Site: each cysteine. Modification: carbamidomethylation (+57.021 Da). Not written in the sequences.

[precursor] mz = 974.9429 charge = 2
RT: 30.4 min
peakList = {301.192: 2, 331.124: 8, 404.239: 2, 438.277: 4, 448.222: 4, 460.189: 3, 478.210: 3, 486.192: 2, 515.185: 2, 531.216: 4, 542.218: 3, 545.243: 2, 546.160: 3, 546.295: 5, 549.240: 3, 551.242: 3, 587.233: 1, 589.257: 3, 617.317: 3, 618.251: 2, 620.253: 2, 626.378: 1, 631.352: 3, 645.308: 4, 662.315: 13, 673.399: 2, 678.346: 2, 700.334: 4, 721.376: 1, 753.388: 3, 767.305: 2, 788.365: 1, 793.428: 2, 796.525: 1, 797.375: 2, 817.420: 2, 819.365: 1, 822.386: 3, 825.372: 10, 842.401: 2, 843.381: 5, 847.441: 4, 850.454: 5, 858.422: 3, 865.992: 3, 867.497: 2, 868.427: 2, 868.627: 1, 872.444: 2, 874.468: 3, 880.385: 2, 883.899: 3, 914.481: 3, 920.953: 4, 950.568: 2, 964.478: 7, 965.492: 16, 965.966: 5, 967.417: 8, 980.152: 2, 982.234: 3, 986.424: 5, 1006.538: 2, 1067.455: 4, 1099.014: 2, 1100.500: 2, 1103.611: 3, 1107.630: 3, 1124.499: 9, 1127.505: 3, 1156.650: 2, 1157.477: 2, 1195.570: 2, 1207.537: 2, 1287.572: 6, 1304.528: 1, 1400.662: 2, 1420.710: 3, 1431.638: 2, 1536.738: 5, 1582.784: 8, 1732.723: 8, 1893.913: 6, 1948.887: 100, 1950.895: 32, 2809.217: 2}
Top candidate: FASGDAIYCN[Deamidated]GFVVANDK (85%); other (15%)
Modified residues: deamidation on N10 | Formula: C86H125N21O29S | Precursor mass error: +2.0 ppm | Explained intensity: 41% | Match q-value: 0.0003 | Stretches of unproven order: F1-S3, G4-A6, N10-G11, V14-K18
Matched peaks: 546.30 (y5); 964.48 (y9); 1124.50 (y10); 1287.57 (y11); 1400.66 (y12); 822.39 (y15^2); 549.24 (b6); 662.32 (b7); 825.37 (b8); 1157.48 (b11); 1304.53 (b12); 460.19 (b5-18); 531.22 (b6-18); 967.42 (b9-18); 1948.89 (p)

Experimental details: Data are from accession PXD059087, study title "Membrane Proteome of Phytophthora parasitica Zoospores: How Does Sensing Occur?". The sample under study is from Phytophthora nicotianae. Recorded for this sample: material: zoospore flagella membrane fraction; time: zoospore stage; medium: V8 liquid medium, then 2% water agar for 7 days, zoospores released in water; extract: membrane-enriched (Mem-PER), SDS-PAGE gel band in-gel tryptic digest. The digest was prepared with trypsin. The measurements were made on timsTOF Pro.